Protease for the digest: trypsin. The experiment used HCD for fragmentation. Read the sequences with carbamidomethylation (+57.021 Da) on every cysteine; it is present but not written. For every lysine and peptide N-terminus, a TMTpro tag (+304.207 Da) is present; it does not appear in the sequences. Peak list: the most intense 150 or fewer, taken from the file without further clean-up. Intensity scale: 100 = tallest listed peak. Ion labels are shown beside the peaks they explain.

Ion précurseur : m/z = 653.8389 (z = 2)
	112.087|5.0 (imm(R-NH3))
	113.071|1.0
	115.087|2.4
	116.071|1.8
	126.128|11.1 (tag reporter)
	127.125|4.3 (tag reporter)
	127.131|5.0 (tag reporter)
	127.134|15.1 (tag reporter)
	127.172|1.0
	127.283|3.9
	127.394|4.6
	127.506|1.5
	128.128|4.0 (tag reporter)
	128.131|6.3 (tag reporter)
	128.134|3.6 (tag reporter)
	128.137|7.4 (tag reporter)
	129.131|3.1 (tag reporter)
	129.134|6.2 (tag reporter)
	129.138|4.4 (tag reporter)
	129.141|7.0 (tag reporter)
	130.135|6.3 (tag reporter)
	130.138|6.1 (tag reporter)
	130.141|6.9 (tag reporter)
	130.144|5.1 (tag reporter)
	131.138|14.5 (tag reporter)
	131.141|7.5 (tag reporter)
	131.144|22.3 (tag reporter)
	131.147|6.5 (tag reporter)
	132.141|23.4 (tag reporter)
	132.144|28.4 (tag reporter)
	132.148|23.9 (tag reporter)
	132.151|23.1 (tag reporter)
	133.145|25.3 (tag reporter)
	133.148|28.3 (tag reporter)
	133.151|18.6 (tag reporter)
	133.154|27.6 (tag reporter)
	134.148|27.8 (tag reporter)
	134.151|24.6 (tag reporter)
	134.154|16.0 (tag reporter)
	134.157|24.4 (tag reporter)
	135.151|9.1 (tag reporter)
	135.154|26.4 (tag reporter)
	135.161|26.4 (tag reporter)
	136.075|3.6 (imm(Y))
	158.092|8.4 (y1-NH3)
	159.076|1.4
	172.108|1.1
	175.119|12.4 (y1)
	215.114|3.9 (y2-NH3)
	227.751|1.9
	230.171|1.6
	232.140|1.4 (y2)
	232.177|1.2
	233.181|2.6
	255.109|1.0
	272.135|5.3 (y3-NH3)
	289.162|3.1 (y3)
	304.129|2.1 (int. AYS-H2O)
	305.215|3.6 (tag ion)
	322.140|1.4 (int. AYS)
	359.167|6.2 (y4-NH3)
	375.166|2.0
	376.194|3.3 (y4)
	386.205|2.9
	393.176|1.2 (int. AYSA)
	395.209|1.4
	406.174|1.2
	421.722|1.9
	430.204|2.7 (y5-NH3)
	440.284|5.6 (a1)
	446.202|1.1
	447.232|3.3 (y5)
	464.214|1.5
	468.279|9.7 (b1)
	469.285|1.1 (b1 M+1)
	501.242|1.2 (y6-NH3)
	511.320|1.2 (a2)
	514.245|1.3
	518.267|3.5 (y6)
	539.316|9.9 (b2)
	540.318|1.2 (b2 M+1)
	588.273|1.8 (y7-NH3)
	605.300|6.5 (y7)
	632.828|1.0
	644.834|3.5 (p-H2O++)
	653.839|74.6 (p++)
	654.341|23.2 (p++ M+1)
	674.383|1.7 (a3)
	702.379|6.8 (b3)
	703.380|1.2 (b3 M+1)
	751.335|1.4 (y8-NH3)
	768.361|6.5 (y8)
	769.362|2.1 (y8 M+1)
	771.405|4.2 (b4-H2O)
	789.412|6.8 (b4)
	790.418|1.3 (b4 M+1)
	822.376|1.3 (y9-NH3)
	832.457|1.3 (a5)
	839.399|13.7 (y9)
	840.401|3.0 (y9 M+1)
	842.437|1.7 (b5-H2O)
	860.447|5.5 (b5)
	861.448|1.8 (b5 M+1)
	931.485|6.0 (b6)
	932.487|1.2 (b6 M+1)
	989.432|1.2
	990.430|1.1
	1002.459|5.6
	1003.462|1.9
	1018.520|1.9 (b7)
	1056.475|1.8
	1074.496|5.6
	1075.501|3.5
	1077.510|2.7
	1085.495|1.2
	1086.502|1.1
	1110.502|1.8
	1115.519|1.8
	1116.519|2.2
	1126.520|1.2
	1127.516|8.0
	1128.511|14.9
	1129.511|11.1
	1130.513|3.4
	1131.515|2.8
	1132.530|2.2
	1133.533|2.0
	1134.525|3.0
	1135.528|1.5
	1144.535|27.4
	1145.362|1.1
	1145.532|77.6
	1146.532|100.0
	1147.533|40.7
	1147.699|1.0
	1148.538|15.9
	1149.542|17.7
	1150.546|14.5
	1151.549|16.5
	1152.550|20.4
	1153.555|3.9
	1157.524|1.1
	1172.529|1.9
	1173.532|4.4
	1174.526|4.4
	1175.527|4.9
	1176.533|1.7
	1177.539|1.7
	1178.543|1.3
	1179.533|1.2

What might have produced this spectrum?
YAYSAASGGR
Probability correct: 0.99
Not ruled out: none close

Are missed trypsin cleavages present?
None.

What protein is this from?
Integrin alpha-2 (ITGA2, P17301), residues 262 to 271.